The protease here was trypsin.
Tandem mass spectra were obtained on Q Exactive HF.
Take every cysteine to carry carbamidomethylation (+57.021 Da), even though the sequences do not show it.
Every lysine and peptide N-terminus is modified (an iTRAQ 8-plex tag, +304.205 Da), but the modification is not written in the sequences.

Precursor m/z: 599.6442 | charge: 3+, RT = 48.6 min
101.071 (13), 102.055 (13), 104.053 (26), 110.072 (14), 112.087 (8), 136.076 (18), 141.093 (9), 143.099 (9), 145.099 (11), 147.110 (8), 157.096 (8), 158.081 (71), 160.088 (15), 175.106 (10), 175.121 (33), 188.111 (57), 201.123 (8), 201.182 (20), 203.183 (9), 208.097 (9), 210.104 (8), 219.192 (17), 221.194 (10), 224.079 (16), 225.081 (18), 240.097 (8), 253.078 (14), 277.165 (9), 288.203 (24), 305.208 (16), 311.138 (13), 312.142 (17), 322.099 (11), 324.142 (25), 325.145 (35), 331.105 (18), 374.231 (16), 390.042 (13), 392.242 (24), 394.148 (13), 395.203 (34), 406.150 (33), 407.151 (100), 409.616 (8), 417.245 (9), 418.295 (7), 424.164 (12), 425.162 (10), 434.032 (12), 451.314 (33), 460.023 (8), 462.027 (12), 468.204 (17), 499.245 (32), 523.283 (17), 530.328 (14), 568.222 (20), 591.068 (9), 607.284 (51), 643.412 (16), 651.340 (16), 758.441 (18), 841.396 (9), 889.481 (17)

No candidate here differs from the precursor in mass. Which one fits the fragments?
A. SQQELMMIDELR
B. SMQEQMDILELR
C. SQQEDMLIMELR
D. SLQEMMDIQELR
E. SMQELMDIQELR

Select B (SMQEQMDILELR).

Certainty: near certain
Marked peaks: 175.12 is y1; 104.05 is Imm-M; 392.24 is b1; 288.20 is y2; 758.44 is y6; 889.48 is y7; 523.28 is b2; 643.41 is y5; 651.34 is b3; 530.33 is y4; 101.07 is Imm-Q; 102.06 is Imm-E; 417.25 is y3; 112.09 is Imm-R-NH3